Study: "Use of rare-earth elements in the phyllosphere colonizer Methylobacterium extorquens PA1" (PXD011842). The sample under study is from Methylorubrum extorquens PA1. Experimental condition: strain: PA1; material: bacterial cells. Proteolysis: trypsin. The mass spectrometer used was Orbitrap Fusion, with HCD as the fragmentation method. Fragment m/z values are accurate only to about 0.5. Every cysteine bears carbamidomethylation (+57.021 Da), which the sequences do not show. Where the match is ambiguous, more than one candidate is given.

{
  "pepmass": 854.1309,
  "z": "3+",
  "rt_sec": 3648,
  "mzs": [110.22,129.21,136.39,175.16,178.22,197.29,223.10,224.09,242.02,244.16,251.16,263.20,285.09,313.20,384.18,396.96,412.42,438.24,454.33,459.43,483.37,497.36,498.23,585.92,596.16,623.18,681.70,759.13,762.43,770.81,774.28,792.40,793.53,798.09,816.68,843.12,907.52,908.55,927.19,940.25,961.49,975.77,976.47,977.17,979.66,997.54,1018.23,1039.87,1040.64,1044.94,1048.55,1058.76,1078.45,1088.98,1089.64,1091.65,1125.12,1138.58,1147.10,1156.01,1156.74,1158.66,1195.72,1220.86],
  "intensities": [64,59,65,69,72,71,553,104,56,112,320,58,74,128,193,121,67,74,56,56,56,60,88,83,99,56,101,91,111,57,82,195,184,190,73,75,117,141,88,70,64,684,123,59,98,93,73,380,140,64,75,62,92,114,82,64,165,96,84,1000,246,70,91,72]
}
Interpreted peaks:
- y1 +R, 175.16
- y7, 792.40
- y7^2+, 396.96
- y8 +D, 907.52
- y8^2+, 454.33
- y10 +AI, 1091.65
- y17^2+, 927.19
- y18^2+ +P, 975.77
- y19^2+ +K, 1039.87
- y20^2+ +V, 1088.98
- y23^2+ +AAA, 1195.72
- b3 +AVA, 242.02
- b4 +A, 313.20
- b5 +A, 384.18
- b6 +V, 483.37
- b11, 979.66
- b12 +V, 1078.45
- b16^2+, 770.81
- b11-H2O, 961.49
Interpretation: AVAAAVKPGDVVYVEAIDPAKGTYR - very high, 99%
Precursor error: +0.5 ppm | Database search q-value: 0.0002 | Taxon: Methylorubrum extorquens | Measured neutral mass: 2559.371 Da